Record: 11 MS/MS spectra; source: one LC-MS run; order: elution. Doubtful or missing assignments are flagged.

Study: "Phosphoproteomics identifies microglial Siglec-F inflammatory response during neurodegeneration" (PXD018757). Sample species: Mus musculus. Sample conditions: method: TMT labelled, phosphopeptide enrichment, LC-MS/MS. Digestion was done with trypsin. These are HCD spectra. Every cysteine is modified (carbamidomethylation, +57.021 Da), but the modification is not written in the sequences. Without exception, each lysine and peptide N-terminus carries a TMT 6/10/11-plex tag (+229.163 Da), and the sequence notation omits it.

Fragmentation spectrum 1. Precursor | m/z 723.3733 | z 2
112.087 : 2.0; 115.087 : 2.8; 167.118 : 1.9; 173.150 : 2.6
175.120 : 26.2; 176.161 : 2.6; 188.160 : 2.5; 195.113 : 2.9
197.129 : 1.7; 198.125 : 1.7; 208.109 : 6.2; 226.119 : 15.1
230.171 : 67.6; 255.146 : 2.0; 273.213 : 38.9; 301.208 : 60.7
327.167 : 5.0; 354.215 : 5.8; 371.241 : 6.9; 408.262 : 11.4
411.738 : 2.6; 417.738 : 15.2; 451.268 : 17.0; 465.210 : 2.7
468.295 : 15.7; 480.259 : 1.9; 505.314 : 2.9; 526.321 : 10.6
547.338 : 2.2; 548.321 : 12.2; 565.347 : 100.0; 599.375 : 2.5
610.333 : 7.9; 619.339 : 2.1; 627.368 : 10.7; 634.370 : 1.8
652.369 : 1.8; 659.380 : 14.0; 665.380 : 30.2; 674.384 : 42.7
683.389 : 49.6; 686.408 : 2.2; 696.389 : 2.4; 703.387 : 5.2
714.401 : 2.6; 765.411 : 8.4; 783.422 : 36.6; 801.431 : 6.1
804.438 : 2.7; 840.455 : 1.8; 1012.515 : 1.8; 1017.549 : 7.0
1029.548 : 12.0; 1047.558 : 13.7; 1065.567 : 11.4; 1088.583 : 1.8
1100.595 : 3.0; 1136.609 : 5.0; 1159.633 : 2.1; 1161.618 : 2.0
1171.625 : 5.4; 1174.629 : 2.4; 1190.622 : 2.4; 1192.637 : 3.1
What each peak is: 112.087 (imm(R-NH3)); 167.118 (internal PP-CO); 175.120 (y1); 195.113 (internal PP); 197.129 (internal PV); 198.125 (internal PQ-CO); 226.119 (internal PQ); 230.171 (intact tag); 273.213 (a1); 301.208 (b1); 327.167 (internal PQT); 354.215 (y3-NH3); 371.241 (y3); 451.268 (y4-NH3); 468.295 (y4); 526.321 (b3); 548.321 (y5-NH3); 565.347 (y5); 599.375 (a4); 627.368 (b4); 634.370 (y6-H3PO4); 674.384 (p-H3PO4++); 686.408 (a5); 696.389 (b5-H2O); 714.401 (b5); 783.422 (b6-H3PO4); 1047.558 (y10-H3PO4)
Call: APQTSS[Phospho]PPPVR
Posterior probability: 0.95
Mass error: +2.9 ppm; Neutral mass: 1444.732 Da

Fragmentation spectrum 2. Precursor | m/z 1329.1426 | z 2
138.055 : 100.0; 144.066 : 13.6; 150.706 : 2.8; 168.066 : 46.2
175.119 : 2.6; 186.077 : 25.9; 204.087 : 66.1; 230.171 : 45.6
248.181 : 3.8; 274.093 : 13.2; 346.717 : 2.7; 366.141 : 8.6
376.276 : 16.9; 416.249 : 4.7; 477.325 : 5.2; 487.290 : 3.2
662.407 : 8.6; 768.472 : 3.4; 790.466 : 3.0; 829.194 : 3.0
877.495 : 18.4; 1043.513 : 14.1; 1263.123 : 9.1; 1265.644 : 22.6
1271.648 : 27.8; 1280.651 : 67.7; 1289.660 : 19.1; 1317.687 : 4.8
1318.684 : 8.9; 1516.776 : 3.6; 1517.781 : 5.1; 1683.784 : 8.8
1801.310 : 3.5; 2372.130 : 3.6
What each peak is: 230.171 (intact tag); 376.276 (y1); 416.249 (b1); 477.325 (y2); 487.290 (b2); 662.407 (y4); 790.466 (y5); 877.495 (y6); 1043.513 (b7-H3PO4); 1317.687 (y10); 1516.776 (y13); 1517.781 (y13 iso1)
Call: WAS[Phospho]SREDAGAPVEDSQGQTK
Posterior probability: 0.50
Also possible: WASS[Phospho]REDAGAPVEDSQGQTK (0.40)
The peaks do not settle the modification site.
Neutral mass: 2656.271 Da

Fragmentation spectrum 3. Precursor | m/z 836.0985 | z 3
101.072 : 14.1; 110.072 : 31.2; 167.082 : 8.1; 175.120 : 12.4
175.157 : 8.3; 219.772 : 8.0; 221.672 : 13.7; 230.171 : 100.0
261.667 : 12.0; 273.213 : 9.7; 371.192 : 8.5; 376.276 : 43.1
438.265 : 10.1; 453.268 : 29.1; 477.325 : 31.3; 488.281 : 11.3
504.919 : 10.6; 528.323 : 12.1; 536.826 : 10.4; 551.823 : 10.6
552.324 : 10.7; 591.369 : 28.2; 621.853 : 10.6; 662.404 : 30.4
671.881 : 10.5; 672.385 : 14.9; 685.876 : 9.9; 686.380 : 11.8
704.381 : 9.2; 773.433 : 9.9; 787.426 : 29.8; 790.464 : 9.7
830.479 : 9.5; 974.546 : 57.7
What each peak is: 101.072 (imm(Q)); 230.171 (intact tag); 376.276 (y1); 477.325 (y2); 551.823 (b6-H3PO4++); 552.324 (b6-H3PO4++ iso1); 591.369 (y3); 662.404 (y4); 773.433 (y5-NH3); 790.464 (y5); 974.546 (y7)
Call: KS[Phospho]MSLDM[Oxidation]GQPSQANTK
Posterior probability: 0.70
Also possible: KSM[Oxidation]S[Phospho]LDMGQPSQANTK (0.15); KS[Phospho]M[Oxidation]SLDMGQPSQANTK (0.05)
The peaks do not settle the modification site.
Neutral mass: 2505.274 Da

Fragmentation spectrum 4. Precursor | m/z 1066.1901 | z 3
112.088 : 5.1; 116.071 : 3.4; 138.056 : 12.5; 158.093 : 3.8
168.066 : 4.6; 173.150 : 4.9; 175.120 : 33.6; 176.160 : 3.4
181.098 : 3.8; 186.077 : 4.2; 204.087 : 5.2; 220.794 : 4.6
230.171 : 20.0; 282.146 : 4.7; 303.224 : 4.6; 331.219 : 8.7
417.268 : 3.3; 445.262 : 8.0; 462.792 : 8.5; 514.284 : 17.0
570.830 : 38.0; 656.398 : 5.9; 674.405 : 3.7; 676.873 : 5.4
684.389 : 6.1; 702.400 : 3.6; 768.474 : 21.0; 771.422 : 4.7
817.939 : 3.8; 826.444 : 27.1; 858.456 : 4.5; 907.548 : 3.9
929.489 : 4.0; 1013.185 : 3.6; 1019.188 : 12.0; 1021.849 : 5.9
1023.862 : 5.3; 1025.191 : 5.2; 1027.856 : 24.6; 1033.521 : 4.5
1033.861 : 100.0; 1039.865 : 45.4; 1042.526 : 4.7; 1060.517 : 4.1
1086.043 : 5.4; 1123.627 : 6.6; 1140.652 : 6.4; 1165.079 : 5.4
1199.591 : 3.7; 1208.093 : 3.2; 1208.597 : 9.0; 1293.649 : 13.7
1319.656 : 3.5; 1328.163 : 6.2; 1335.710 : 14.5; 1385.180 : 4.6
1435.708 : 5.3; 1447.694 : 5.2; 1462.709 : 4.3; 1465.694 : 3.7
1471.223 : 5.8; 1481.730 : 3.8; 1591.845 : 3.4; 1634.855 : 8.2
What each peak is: 112.088 (imm(R-NH3)); 158.093 (y1-NH3); 175.120 (y1); 230.171 (intact tag); 303.224 (a1); 331.219 (b1); 417.268 (a2); 445.262 (b2); 462.792 (y8++); 514.284 (b3-H3PO4); 570.830 (y10++); 676.873 (y12++); 684.389 (b5-H3PO4); 768.474 (y7); 771.422 (b6-H3PO4); 817.939 (y15-NH3++); 826.444 (y15++); 858.456 (b7-H3PO4); 907.548 (y8-NH3); 929.489 (b8-H3PO4); 1033.521 (p-H3PO4+++); 1060.517 (p-NH3+++); 1123.627 (y10-NH3); 1140.652 (y10); 1199.591 (y24-NH3++); 1208.093 (y24++); 1335.710 (y12-NH3); 1447.694 (b14-H3PO4); 1634.855 (y15-NH3)
Call: TNS[Phospho]GISSASGGSTEPTTPDSERPAQALLR
Posterior probability: 0.60
Also possible: TNSGIS[Phospho]SASGGSTEPTTPDSERPAQALLR (0.15); TNSGISS[Phospho]ASGGSTEPTTPDSERPAQALLR (0.10)
The peaks do not settle the modification site.
Neutral mass: 3195.548 Da

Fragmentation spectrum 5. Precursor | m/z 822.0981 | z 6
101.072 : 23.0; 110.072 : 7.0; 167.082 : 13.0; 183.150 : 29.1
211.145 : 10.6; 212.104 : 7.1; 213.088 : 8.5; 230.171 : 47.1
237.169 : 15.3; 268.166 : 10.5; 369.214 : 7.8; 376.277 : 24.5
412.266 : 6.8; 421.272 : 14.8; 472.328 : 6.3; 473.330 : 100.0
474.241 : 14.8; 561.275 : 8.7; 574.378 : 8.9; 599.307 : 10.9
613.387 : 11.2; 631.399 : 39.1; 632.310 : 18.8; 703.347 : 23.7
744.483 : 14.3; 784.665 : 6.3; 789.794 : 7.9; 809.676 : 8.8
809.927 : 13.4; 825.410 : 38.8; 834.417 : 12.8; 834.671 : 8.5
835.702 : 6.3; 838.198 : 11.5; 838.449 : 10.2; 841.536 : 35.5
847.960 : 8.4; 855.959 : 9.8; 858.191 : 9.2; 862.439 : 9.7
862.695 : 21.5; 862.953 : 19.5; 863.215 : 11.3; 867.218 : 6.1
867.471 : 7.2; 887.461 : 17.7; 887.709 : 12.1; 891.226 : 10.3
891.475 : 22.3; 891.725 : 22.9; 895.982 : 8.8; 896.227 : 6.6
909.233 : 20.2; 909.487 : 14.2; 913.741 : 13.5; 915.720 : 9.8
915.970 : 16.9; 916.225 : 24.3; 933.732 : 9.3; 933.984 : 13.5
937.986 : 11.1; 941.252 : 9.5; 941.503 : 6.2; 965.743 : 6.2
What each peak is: 101.072 (imm(Q)); 230.171 (intact tag); 237.169 (y2++); 268.166 (internal PLG); 369.214 (internal TPLG); 376.277 (y1); 412.266 (y6-H2O++); 421.272 (y6++); 473.330 (y2); 574.378 (y3); 613.387 (y4-H2O); 631.399 (y4); 744.483 (y5); 841.536 (y6)
Call: ENSAAPS[Phospho]PGRPQSASPAKEEQKSETLVNAQQTPLGTPK
Posterior probability: 0.25
Also possible: ENS[Phospho]AAPSPGRPQSASPAKEEQKSETLVNAQQTPLGTPK (0.15); ENSAAPSPGRPQSAS[Phospho]PAKEEQKSETLVNAQQTPLGTPK (0.10)
The peaks do not settle the modification site.
Neutral mass: 4926.545 Da

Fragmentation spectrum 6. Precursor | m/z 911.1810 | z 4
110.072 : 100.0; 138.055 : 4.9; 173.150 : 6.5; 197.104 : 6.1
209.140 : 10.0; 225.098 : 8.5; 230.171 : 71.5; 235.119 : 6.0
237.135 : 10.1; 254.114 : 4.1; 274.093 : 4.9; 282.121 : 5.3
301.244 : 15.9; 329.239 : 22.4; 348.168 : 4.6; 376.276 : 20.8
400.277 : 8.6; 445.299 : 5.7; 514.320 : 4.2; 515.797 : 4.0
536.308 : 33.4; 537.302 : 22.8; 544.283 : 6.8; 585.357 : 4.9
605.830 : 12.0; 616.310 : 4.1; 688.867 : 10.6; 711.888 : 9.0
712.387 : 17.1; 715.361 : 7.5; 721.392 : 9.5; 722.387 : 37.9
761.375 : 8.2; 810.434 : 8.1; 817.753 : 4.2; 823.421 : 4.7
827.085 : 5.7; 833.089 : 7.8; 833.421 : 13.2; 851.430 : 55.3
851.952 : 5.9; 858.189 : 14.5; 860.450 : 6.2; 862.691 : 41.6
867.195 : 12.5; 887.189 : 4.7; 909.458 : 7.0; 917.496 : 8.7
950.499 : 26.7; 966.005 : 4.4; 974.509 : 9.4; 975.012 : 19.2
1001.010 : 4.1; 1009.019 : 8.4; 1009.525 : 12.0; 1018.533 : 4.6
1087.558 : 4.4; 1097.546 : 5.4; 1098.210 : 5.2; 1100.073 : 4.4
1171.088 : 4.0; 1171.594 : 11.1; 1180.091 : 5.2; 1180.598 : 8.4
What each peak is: 110.072 (imm(H)); 197.104 (internal SH-CO); 209.140 (internal HV-CO); 225.098 (internal SH); 230.171 (intact tag); 235.119 (internal HP); 237.135 (internal HV); 282.121 (internal GSH); 301.244 (a1); 329.239 (b1); 376.276 (y1); 400.277 (b2); 514.320 (b4); 536.308 (y2); 537.302 (b10++); 544.283 (y6++); 585.357 (b5); 605.830 (b11++); 616.310 (y8++); 688.867 (b13-H3PO4++); 715.361 (y10++); 722.387 (y3); 833.421 (y4-H2O); 851.430 (y4); 860.450 (b16-H3PO4++); 917.496 (b9); 950.499 (y5); 974.509 (b18-H3PO4++); 975.012 (b18-H3PO4++ iso1); 1087.558 (y6)
Call: VAGGASASSRHPS[Phospho]IETLDS[Phospho]PTGSHVEWCK
Posterior probability: 0.85
Also possible: VAGGASASSRHPSIET[Phospho]LDS[Phospho]PTGSHVEWCK (0.05)
The peaks do not settle the modification site.
Mass error: +4.4 ppm; Neutral mass: 3640.695 Da

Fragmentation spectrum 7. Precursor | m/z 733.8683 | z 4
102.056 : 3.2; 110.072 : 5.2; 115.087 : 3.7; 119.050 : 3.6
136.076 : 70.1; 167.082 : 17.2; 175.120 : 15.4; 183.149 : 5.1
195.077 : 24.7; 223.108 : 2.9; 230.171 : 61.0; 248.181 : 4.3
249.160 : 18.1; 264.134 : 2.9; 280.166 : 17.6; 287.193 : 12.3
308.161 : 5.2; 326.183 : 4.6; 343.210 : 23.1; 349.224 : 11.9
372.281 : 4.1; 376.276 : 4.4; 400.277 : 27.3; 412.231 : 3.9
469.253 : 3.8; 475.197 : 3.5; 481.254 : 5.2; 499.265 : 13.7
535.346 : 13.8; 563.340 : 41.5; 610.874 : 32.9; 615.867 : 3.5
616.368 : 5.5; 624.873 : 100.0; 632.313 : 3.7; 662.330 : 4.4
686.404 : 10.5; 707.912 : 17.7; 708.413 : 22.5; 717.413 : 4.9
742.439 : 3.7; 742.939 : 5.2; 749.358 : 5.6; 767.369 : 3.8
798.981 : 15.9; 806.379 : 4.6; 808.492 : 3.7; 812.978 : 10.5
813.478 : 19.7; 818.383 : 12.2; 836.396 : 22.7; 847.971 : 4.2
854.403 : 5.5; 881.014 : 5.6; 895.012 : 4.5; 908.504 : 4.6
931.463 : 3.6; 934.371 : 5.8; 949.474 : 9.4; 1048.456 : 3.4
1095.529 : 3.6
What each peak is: 136.076 (imm(Y)); 175.120 (y1); 230.171 (intact tag); 287.193 (b1); 326.183 (y3-NH3); 343.210 (y3); 372.281 (a2); 400.277 (b2); 412.231 (y4-H3PO4); 475.197 (internal PS[Phospho]PI); 499.265 (y5-H3PO4); 535.346 (a3); 563.340 (b3); 615.867 (b8-H2O++); 624.873 (b8++); 662.330 (y6-H3PO4); 686.404 (internal PGSSK); 707.912 (b10-H3PO4++); 708.413 (b10-H3PO4++ iso1); 717.413 (b5); 749.358 (y7-H3PO4); 812.978 (b12-H3PO4++); 813.478 (b12-H3PO4++ iso1); 836.396 (y8-H3PO4); 934.371 (y8); 949.474 (y9-H3PO4)
Call: GLYPGSSKPS[Phospho]PIYISSYSS[Phospho]PAR
Posterior probability: 0.70
Also possible: GLYPGS[Phospho]SKPSPIYISSYSS[Phospho]PAR (0.10); GLYPGSS[Phospho]KPSPIYISSYSS[Phospho]PAR (0.10); GLYPGSSKPS[Phospho]PIYISSYS[Phospho]SPAR (0.05)
The peaks do not settle the modification site.
Neutral mass: 2931.444 Da

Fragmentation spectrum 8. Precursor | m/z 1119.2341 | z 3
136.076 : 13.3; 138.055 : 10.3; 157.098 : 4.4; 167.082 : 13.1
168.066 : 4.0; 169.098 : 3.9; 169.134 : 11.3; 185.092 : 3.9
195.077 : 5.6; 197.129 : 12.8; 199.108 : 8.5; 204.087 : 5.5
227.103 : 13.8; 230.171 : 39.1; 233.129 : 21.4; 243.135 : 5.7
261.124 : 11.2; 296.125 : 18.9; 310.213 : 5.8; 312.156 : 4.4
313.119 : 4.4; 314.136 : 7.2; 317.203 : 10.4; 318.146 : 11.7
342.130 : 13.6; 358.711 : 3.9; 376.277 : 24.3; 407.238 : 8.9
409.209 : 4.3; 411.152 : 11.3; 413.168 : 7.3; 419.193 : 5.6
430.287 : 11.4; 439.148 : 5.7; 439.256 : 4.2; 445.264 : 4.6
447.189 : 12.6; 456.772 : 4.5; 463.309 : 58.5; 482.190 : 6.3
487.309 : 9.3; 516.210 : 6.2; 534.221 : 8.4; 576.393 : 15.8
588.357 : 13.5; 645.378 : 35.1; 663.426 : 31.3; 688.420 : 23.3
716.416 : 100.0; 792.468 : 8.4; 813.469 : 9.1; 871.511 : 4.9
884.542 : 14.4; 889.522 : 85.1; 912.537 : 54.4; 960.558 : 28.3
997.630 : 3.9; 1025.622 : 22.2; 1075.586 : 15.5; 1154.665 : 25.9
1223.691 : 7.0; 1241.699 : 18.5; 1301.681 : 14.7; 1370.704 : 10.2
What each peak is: 136.076 (imm(Y)); 157.098 (internal SP-CO); 167.082 (internal SP-H2O); 169.098 (internal AP); 169.134 (internal PV-CO); 185.092 (internal SP); 197.129 (internal PV); 199.108 (internal PE-CO); 227.103 (internal PE); 230.171 (intact tag); 233.129 (internal PY-CO); 243.135 (internal IE); 261.124 (internal PY); 296.125 (internal ESP-H2O); 310.213 (internal PVI); 314.136 (internal ESP); 317.203 (b1); 318.146 (internal PYG); 342.130 (internal PED); 376.277 (y1); 413.168 (internal PEDA); 430.287 (b2); 439.256 (internal PVIE); 445.264 (y6++); 447.189 (internal PYGE); 463.309 (y2); 487.309 (b3); 534.221 (internal PYGES); 576.393 (y3); 588.357 (b4); 645.378 (b5); 663.426 (y4); 688.420 (a6); 716.416 (b6); 792.468 (y5); 813.469 (b7); 871.511 (y6-H2O); 884.542 (a8); 889.522 (y6); 912.537 (b8); 960.558 (y7); 997.630 (a9); 1025.622 (b9); 1075.586 (y8); 1154.665 (b10); 1223.691 (b11-H2O); 1241.699 (b11); 1301.681 (y10); 1370.704 (y11-H3PO4)
Call: SLGTGAPVIESPYGESIS[Phospho]PEDAPESISK
Posterior probability: 0.90
Also possible: SLGTGAPVIESPYGES[Phospho]ISPEDAPESISK (0.05)
The peaks do not settle the modification site.
Mass error: +8.3 ppm; Neutral mass: 3354.680 Da

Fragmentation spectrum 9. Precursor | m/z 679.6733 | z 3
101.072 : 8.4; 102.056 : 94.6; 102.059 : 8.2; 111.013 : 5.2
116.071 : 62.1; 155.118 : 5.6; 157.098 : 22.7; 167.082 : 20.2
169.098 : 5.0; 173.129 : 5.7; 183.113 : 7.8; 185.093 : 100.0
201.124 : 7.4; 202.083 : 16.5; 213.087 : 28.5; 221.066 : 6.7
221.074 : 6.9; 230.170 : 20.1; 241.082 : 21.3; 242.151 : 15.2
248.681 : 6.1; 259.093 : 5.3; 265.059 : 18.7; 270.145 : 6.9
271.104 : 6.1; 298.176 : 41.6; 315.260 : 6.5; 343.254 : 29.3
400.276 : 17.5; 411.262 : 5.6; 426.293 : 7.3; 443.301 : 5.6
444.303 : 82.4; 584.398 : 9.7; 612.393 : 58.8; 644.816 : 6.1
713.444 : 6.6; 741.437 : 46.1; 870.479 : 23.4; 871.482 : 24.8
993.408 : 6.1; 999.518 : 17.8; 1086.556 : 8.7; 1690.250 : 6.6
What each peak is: 101.072 (imm(Q)); 102.056 (imm(E)); 116.071 (y1); 169.098 (internal PA); 173.129 (internal SL-CO); 183.113 (internal SL-H2O); 185.093 (y2-H3PO4); 201.124 (internal SL); 202.083 (internal SN); 230.170 (intact tag); 241.082 (internal EE-H2O); 242.151 (internal LQ); 259.093 (internal EE); 265.059 (y2-H2O); 270.145 (internal TPA); 298.176 (y3-H3PO4); 315.260 (a1); 343.254 (b1); 411.262 (y4-H3PO4); 426.293 (b2-H2O); 444.303 (b2); 584.398 (a4); 612.393 (b4); 713.444 (a5); 741.437 (b5); 870.479 (b6); 871.482 (b6 iso1); 999.518 (b7); 1086.556 (b8)
Call: LTPAEEESNSLQLLS[Phospho]P
Posterior probability: 0.99
Mass error: +3.1 ppm; Neutral mass: 2035.998 Da

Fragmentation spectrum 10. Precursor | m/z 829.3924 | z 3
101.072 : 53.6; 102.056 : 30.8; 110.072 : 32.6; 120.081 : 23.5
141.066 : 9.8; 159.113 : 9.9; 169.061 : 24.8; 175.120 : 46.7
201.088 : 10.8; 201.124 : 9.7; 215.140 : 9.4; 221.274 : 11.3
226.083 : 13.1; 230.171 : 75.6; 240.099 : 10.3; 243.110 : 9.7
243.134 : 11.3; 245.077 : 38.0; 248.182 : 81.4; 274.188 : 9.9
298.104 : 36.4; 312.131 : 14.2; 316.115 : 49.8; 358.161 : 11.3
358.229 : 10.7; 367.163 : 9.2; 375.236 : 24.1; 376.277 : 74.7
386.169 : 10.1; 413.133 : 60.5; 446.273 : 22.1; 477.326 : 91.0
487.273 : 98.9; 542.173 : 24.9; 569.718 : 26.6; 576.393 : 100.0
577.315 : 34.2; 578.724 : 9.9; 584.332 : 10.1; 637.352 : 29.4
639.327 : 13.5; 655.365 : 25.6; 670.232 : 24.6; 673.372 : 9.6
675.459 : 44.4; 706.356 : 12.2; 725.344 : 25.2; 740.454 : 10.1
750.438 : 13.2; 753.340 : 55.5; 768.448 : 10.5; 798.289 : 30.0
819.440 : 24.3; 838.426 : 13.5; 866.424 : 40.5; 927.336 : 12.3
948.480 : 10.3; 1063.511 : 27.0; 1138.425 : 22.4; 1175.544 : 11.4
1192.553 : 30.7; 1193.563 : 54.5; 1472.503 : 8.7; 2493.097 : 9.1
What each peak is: 101.072 (imm(Q)); 102.056 (imm(E)); 175.120 (y1); 230.171 (intact tag); 274.188 (y2); 358.161 (internal DEL); 375.236 (y3); 446.273 (y4); 487.273 (b3-H3PO4); 577.315 (y5); 655.365 (b5-H3PO4); 706.356 (y6); 725.344 (a5); 753.340 (b5); 768.448 (b6-H3PO4); 819.440 (y7); 838.426 (a6); 866.424 (b6); 948.480 (y8); 1063.511 (y9); 1192.553 (y10)
Call: TSS[Phospho]PAIQNSVEDELEMATVR
Posterior probability: 0.70
Also possible: TS[Phospho]SPAIQNSVEDELEMATVR (0.25); T[Phospho]SSPAIQNSVEDELEMATVR (0.05)
The peaks do not settle the modification site.
Neutral mass: 2485.155 Da

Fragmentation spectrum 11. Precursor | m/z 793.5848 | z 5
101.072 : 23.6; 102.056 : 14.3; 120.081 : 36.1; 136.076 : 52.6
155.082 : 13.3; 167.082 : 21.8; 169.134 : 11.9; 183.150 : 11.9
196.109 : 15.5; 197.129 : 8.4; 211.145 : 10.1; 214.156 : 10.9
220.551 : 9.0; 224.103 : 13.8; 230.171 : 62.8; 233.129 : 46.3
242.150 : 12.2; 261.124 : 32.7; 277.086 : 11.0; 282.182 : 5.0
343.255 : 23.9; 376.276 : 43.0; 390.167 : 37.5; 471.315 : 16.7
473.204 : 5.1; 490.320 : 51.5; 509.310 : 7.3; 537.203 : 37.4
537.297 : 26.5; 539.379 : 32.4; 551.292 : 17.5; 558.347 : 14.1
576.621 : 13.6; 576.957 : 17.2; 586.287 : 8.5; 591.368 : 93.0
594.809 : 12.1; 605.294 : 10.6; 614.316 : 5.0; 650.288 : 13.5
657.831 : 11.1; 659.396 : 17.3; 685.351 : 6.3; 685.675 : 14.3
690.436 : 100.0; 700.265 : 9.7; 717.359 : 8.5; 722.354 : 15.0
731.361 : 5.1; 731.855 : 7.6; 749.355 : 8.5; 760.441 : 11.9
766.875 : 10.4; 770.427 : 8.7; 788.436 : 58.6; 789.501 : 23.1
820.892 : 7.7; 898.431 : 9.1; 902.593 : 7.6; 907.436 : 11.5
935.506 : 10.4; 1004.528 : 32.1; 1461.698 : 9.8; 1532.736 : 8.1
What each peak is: 101.072 (imm(Q)); 102.056 (imm(E)); 120.081 (imm(F)); 136.076 (imm(Y)); 155.082 (internal PG); 214.156 (internal LQ-CO); 230.171 (intact tag); 233.129 (internal YP-CO); 242.150 (internal LQ); 261.124 (internal YP); 277.086 (internal EM[Oxidation]); 343.255 (b1); 376.276 (y1); 390.167 (internal PYE); 471.315 (b2); 490.320 (y2); 509.310 (internal PGLQI); 537.203 (internal PYEM[Oxidation]); 558.347 (b3); 591.368 (y3); 650.288 (internal PYEM[Oxidation]L); 659.396 (b4); 690.436 (y4); 749.355 (internal PYEM[Oxidation]LV); 760.441 (a5); 770.427 (b5-H2O); 788.436 (b5); 789.501 (y5); 902.593 (y6); 935.506 (b6); 1004.528 (b7-H3PO4); 1461.698 (b12-H3PO4); 1532.736 (b13-H3PO4)
Call: LQSTEFS[Phospho]PSGSEAGS[Phospho]PGLQIYPYEM[Oxidation]LVVTNK
Posterior probability: 0.75
Also possible: LQSTEFS[Phospho]PSGSEAGSPGLQIYPY[Phospho]EM[Oxidation]LVVTNK (0.15); LQSTEFS[Phospho]PSGSEAGSPGLQIY[Phospho]PYEM[Oxidation]LVVTNK (0.10)
The peaks do not settle the modification site.
Neutral mass: 3962.888 Da